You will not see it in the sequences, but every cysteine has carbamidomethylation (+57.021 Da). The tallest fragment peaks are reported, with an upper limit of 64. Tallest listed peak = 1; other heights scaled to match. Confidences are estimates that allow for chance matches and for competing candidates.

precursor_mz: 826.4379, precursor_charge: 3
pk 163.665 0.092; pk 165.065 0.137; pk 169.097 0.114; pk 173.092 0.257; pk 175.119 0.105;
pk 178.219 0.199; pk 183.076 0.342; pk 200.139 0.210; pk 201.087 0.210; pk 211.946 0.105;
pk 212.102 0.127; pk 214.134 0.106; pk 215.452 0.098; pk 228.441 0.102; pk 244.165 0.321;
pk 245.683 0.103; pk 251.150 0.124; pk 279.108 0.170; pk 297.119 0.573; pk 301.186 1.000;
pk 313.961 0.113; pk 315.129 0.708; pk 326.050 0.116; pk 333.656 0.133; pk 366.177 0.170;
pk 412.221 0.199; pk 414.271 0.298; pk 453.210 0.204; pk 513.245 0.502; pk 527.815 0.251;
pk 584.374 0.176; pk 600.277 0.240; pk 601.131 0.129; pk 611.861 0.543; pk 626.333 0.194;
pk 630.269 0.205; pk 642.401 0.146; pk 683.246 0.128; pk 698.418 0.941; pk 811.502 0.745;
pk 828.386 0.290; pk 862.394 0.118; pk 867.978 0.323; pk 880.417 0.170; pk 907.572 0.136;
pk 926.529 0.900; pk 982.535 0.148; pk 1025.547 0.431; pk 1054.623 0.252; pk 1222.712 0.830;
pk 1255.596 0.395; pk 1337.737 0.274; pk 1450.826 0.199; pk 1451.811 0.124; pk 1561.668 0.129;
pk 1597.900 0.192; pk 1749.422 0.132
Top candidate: (+42.01)-ASNLSDIHFIDPAKDIGGGLIGPK
ID confidence: fairly high, 85%
PTMs: acetylation on the N-terminus
Molecular formula: C111H177N29O35
Calculated monoisotopic mass: 2476.2962 Da
Error: -1.7 ppm
Explained intensity: 77%
Source protein: non-specific protein-tyrosine kinase (wzc, A5FN22)
Position in protein: 487-510
Organism: Flavobacterium johnsoniae
Precursor neutral mass: 2476.292 Da
Stretches of unproven order: A1-S2, S5-D6, P12-A13, G19-L20, P23-K24
Ions assigned:
244.165 → y2
301.186 → y3
414.271 → y4
584.374 → y6
698.418 → y8
811.502 → y9
926.529 → y10
1054.623 → y11
527.815 → y11^2
1222.712 → y13
611.861 → y13^2
1337.737 → y14
1450.826 → y15
1597.900 → y16
867.978 → y17^2
1025.547 → y20^2
201.087 → b2
315.129 → b3
630.269 → b6
880.417 → b8
1255.596 → b11
183.076 → b2-18
297.119 → b3-18
173.092 → a2
169.097 → PA internal
200.139 → AK internal
251.150 → IH internal
366.177 → DIH internal
412.221 → DPAK internal
453.210 → SDIH internal
513.245 → DIHF internal

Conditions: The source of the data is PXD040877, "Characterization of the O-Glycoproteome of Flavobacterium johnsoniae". Source species: Flavobacterium johnsoniae UW101. Sample conditions: strain: UW101; extract: SDS-PAGE gel bands, trypsin digest. Proteins were subjected to digestion with trypsin. The spectra were recorded on Orbitrap Fusion Lumos.